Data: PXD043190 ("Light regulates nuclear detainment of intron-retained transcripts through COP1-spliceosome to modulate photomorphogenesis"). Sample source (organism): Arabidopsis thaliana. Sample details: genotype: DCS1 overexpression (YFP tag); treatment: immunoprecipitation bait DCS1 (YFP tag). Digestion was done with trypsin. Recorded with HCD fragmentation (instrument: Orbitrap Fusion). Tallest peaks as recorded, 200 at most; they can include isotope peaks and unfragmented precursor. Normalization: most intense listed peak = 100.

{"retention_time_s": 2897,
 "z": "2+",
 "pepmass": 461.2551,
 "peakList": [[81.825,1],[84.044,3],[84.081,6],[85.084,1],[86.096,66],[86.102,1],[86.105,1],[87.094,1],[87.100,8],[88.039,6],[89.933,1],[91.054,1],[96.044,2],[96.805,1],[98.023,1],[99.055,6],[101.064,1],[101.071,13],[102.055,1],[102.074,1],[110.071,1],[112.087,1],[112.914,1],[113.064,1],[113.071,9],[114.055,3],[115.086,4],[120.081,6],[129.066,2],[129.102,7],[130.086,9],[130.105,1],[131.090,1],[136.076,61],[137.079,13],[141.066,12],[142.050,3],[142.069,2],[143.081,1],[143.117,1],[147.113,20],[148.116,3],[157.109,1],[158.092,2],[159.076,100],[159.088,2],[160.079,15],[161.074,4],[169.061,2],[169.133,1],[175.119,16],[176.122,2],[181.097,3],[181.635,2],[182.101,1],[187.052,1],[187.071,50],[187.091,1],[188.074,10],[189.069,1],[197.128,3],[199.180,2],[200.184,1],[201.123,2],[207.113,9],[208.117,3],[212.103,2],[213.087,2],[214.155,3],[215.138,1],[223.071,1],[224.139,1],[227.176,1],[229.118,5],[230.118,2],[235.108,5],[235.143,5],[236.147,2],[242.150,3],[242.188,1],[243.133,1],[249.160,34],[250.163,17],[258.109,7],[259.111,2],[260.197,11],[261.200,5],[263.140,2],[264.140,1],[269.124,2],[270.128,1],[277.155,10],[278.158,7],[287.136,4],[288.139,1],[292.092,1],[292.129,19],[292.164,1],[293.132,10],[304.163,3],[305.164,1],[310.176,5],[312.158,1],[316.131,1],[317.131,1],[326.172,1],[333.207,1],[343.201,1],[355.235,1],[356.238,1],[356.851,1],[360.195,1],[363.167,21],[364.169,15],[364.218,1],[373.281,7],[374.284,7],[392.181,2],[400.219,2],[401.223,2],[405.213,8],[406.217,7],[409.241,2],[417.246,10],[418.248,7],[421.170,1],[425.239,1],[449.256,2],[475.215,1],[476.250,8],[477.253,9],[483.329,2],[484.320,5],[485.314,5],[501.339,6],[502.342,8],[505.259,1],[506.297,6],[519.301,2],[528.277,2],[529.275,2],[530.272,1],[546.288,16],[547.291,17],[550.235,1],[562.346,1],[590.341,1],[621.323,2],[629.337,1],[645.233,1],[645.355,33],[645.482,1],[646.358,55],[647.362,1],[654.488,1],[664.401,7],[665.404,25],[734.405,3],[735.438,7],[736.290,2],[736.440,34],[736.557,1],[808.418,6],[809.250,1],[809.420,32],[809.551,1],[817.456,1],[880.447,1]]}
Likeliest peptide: DAAYQIIK
Estimated probability: 0.98
PTMs: none
Molecular formula: C42H68N10O13
Precursor error: -1.2 ppm
Share of listed intensity explained: 43%
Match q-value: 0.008
Neutral mass: 920.496 Da
Explained peaks: 84.044: Imm-Q-NH3; 84.081: Imm-K-NH3; 85.084: Imm-K-NH3 13C; 86.096: Imm-L/I; 88.039: a1; 101.071: Imm-Q; 102.074: Imm-Q 13C; 129.102: y1-H2O; 130.086: y1-NH3; 130.105: y1-H2O 13C; 131.090: y1-NH3 13C; 136.076: Imm-Y; 137.079: Imm-Y 13C; 147.113: y1; 148.116: y1 13C; 159.076: a2; 160.079: a2 13C; 169.061: b2-H2O; 187.071: b2; 188.074: b2 13C; 242.188: y2-H2O; 258.109: b3; 259.111: b3 13C; 260.197: y2; 261.200: y2 13C; 355.235: int. QII; 363.167: int. AYQ; 373.281: y3; 405.213: int. YQI; 421.170: b4; 476.250: int. AYQI; 483.329: y4-H2O; 501.339: y4; 664.401: y5; 735.438: y6